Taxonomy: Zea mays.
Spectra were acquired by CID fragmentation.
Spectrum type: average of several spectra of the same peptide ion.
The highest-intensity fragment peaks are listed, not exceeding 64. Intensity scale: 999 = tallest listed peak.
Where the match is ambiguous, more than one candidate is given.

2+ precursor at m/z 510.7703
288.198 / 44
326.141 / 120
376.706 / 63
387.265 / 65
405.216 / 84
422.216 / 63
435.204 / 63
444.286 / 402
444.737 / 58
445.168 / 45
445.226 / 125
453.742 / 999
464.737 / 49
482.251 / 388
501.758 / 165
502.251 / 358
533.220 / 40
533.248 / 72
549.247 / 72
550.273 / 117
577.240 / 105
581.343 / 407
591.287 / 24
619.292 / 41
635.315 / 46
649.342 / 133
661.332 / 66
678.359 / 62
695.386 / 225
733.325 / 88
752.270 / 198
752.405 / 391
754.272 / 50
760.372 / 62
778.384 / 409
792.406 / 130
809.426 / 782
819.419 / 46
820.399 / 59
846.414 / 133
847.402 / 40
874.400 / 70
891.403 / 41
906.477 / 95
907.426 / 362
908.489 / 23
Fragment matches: {"y2 +LR": 288.198, "y3 +V": 387.265, "y4 +G": 444.286, "y5 +H": 581.343, "y6 +N": 695.386, "y7 +G": 752.405, "y7++": 376.706, "y8 +G": 809.426, "y8++": 405.216, "y9 +P": 906.477, "y9++": 453.742, "y10++ +G": 482.251, "b5": 326.141, "b7 +NH": 577.240, "b9 +GV": 733.325, "b10 +L": 846.414, "y6-NH3": 678.359, "y8-NH3": 792.406, "y9-NH3++": 445.226, "a7": 549.247, "prec-H2O++": 501.758, "prec-NH3++": 502.251}
Sequence: GGPGGNHGVLR (99%)
Mods: none; Monoisotopic mass: 1019.5261 Da; Intensity explained: 71%; Bonds covered: 10 of 10; Order not shown by the fragments: none